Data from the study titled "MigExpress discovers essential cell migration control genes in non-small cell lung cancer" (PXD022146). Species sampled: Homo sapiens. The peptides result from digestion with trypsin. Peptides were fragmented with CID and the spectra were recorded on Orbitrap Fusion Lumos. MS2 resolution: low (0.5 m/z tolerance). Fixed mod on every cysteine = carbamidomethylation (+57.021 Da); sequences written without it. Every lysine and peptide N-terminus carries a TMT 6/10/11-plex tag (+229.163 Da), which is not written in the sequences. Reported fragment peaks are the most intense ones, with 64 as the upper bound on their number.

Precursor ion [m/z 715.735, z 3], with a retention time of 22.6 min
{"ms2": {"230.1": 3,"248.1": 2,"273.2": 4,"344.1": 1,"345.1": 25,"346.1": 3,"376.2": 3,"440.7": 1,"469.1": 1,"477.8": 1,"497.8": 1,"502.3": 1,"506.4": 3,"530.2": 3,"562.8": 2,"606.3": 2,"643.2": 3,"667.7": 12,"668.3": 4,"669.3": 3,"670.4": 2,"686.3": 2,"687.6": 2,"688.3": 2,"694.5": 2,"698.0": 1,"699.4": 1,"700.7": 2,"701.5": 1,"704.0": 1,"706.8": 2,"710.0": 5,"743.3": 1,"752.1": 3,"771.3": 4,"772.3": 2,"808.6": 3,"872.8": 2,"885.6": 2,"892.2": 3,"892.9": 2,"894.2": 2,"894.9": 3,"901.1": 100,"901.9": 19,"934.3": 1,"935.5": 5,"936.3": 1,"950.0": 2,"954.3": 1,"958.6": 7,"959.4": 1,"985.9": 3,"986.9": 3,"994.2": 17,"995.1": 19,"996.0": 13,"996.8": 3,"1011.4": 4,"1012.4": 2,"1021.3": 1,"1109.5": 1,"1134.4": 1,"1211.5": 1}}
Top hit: N[Deamidated]GQIQYSIGGPNPGRK - 98%
Modified residues: deamidation on N1; Chemical formula: C88[13C]8H155N25[15N]2O28; Calculated monoisotopic mass: 2144.1744 Da; Cleavages seen: 8 of 15; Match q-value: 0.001; From protein: NHL repeat-containing protein 2 (NHLRC2, Q8NBF2); Precursor neutral mass: 2144.183 Da
Fragment ions: 376.2 = y1 +K, 686.3 = y4 +PGR, 1011.4 = y8, 506.4 = y8^2+, 606.3 = y10^2+ +SI, 752.1 = y12^2+ +QY, 808.6 = y13^2+ +I, 901.1 = y15^2+ +GQ, 345.1 = b1 +N[Deamidated], 530.2 = b3 +GQ, 643.2 = b4 +I, 771.3 = b5 +Q, 885.6 = b15^2+, 668.3 = y4-H2O, 772.3 = b5 13C, 1012.4 = y8 13C